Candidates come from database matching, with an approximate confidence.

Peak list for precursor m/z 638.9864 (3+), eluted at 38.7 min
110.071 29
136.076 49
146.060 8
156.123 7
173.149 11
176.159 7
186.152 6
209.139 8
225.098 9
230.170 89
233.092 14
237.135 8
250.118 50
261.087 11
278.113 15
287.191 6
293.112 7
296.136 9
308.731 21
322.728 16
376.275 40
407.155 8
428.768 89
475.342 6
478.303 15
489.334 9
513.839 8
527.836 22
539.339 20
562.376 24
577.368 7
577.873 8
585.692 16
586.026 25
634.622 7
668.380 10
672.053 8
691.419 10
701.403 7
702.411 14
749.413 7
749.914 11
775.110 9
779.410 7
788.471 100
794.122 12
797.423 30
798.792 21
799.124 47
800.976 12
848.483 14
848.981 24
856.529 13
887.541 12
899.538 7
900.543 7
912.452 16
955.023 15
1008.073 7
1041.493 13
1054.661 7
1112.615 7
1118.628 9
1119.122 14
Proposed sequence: NYEYYASHVPESVK[+229.1629]
Confidence in the match: almost certain, 99%
Mass error: +0.6 ppm; Explained intensity: 39%; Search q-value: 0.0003; Protein match: 3'(2'),5'-bisphosphate nucleotidase 1 (Bpnt1, Q9Z0S1); Species: Mus musculus
Peak labels: {"y1": 376.28, "y2": 475.34, "y3": 562.38, "y4": 691.42, "y5": 788.47, "y6": 887.54, "b2": 278.11, "b3": 407.16, "b2-NH3": 261.09, "a2": 250.12, "internal-ASH": 296.14, "H immonium": 110.07, "Y immonium": 136.08, "intact tag": 230.17}

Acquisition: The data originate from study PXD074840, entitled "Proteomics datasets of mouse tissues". Derived from Mus musculus. The digest was prepared with trypsin. The measurements used Orbitrap Exploris 240 as the mass spectrometer and HCD for fragmentation.